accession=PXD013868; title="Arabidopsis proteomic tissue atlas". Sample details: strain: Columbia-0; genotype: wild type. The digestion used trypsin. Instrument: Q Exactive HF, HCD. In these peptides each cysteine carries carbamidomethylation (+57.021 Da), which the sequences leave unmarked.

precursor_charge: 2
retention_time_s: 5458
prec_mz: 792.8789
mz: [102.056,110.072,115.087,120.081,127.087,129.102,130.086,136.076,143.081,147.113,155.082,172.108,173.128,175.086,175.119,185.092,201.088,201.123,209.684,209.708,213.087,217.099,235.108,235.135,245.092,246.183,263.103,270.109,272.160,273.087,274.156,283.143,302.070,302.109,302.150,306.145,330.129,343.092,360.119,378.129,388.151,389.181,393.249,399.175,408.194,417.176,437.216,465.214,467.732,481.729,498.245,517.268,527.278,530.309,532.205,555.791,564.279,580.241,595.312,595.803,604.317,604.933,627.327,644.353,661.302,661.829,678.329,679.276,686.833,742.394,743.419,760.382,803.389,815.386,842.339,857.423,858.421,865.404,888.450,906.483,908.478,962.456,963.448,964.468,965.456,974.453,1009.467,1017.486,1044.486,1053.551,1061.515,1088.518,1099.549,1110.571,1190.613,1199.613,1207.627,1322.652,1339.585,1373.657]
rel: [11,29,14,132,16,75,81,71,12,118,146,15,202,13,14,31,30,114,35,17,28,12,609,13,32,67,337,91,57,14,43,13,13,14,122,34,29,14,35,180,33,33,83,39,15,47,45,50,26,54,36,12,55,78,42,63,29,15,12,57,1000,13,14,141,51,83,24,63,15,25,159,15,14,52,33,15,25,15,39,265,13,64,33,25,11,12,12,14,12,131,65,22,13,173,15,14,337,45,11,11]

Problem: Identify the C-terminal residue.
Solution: Lysine, written K.

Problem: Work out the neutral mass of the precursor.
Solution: By the relation M = (m/z − 1.00728) × 2, M is 1583.743 Da.

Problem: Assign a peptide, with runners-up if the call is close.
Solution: DFDPGFYVNHFVK (almost certain, 99%)

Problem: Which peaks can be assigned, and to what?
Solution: immonium H (110.072), immonium F (120.081), int(PG-28) (127.087), y1-18 (129.102), y1-17 (130.086), immonium Y (136.076), y1 (147.113), int(PG) (155.082), int(DP-28) (185.092), int(DP) (213.087), a2 (235.108), b2-18 (245.092), y2 (246.183), b2 (263.103), int(DPG) (270.109), int(PGF) (302.150), b3-18 (360.119), b3 (378.129), y3 (393.249), int(NHF) (399.175), int(FDPG) (417.176), int(PGFY) (465.214), int(VNHF) (498.245), y8^2 (527.278), y4 (530.309), b5 (532.205), y9^2 (555.791), int(PGFYV) (564.279), y10-17^2 (595.803), y10^2 (604.317), y5-17 (627.327), y5 (644.353), y11^2 (661.829), int(PGFYVN) (678.329), b6 (679.276), y6 (743.419), b7 (842.339), y7 (906.483), y8 (1053.551), y9 (1110.571), y10-17 (1190.613), y10 (1207.627), y11 (1322.652), b11 (1339.585)
Probably co-isolated: SLAAEEAVEFEVEIDNNNRPK/3 at m/z 792.06, with b2 (201.123), b3 (272.160), y6 (742.394), y7 (857.423), y9 (1099.549)